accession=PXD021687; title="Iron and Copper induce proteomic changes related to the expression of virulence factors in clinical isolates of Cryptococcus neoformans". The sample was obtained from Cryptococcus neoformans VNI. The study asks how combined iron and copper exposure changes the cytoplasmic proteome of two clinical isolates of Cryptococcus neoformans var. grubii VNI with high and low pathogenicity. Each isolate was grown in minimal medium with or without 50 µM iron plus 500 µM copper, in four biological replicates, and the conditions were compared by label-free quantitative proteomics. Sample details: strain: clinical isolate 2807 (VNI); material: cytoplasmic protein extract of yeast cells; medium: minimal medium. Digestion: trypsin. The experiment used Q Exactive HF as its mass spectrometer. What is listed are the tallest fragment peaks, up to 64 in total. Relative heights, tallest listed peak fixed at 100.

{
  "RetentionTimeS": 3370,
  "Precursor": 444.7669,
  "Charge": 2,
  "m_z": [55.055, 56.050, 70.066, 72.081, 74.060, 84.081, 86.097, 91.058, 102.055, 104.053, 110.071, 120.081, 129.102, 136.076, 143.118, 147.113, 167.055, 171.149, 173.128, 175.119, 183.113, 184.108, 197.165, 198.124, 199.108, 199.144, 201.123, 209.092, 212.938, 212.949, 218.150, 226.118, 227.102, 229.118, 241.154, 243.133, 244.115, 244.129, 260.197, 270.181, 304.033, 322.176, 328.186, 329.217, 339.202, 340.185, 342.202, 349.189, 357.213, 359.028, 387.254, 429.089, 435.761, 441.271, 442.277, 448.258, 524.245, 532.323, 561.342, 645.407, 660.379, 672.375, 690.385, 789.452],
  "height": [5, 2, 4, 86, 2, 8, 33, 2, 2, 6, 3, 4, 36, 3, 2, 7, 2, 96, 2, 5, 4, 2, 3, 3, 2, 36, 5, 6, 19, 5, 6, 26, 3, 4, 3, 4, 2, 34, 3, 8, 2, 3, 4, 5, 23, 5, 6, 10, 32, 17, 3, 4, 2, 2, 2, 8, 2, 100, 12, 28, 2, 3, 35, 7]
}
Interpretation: VVELVMAK
ID confidence: 99%
Modifications: none; Formula: C40H73N9O11S; Protein match: guanosine-diphosphatase (CNAG_03996, J9VJB3); Protein's organism: Cryptococcus neoformans; Stretches of unproven order: none
Peak identities: [(72.081, "imm. V"), (84.081, "imm. K-NH3"), (86.097, "imm. L/I"), (102.055, "imm. E"), (104.053, "imm. M"), (129.102, "y1-H2O"), (147.113, "y1"), (171.149, "a2"), (199.144, "b2"), (201.123, "y2-NH3"), (218.150, "y2"), (229.118, "internal VE"), (243.133, "internal EL"), (328.186, "b3"), (342.202, "internal VEL"), (349.189, "y3"), (435.761, "prec-H2O++"), (441.271, "b4"), (448.258, "y4"), (561.342, "y5"), (672.375, "y6-H2O"), (690.385, "y6"), (789.452, "y7")]